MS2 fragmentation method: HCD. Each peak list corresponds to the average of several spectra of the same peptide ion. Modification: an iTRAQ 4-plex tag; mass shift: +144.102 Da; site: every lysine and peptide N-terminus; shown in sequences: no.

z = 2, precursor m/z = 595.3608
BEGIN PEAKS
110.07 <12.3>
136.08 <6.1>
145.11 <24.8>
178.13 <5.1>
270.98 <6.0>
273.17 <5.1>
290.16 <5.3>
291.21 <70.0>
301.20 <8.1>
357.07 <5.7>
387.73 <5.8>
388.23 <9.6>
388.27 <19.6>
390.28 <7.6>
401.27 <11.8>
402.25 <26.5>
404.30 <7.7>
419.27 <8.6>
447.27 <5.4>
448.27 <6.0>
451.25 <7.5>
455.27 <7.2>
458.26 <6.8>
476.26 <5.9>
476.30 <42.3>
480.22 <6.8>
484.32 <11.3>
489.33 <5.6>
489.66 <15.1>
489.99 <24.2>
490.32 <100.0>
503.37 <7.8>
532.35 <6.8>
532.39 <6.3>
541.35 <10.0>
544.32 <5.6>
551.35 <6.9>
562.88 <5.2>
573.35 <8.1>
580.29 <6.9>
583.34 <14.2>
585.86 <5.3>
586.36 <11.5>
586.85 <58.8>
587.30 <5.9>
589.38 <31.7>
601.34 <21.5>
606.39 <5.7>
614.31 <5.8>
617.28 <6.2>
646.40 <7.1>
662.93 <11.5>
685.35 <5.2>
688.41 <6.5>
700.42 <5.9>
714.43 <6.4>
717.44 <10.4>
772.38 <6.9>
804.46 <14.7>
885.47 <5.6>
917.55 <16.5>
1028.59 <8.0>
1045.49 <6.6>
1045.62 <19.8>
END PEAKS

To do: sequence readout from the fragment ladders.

For precursor m/z 595.3608 and charge 2+: neutral mass 1188.707 Da.

From a start of water plus a proton (19.018), the y ions read from the C-terminal end:
y1 291.21: +272.19 = K(+144.10)
y2 419.27: +128.06 = Q
y3 476.30: +57.03 = G
y4 589.38: +113.08 = L/I
y5 717.44: +128.06 = Q
y6 804.46: +87.02 = S
y7 917.55: +113.09 = L/I
From the last y ion to the whole peptide (MH+): 272.16 = Q with the terminal +144.10

b series | from N-terminus | start H+ (1.007):
b1 273.17: +272.16 = Q with the terminal +144.10
b? 601.34: +328.17 = a gap (residues unknown)
b? 714.43: +113.09 = L/I
Mass difference, last b ion to MH+ minus H2O: 457.27 = a gap (residues unknown)

The matched sequence, QLSQLGQK, has a theoretical mass of 1188.707 Da. Caveat: nothing in these steps tells L from I.

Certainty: 99%
Fragment assignments: 145.11 -> intact tag | 273.17 -> b1 | 291.21 -> y1 | 401.27 -> y2-H2O | 402.25 -> y2-NH3 | 419.27 -> y2 | 455.27 -> b3-H2O | 476.30 -> y3 | 573.35 -> a4 | 583.34 -> b4-H2O | 586.36 -> precursor-H2O 2+ | 586.85 -> precursor-NH3 2+ | 589.38 -> y4 | 601.34 -> b4 | 700.42 -> y5-NH3 | 714.43 -> b5 | 717.44 -> y5 | 804.46 -> y6 | 917.55 -> y7